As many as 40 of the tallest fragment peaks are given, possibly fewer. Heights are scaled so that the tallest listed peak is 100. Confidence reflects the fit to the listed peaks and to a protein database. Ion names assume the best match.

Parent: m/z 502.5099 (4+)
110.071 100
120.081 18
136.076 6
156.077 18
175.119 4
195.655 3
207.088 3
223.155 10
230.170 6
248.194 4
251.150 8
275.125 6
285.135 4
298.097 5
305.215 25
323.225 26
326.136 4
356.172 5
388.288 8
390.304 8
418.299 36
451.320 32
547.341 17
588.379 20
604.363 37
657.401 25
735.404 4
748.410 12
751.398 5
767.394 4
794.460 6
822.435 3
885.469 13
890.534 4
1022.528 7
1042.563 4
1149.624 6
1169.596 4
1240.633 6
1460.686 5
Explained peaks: nothing assigned
Top hit: none found
Precursor neutral mass: 2006.010 Da

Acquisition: Species sampled: Rattus norvegicus. Recorded for this sample: material: hippocampus; time: young adult (8 weeks old at start); tmt mix: ethanol gavage and water gavage rats; fraction: 9. Digestion protease: trypsin. The instrument was Q Exactive HF.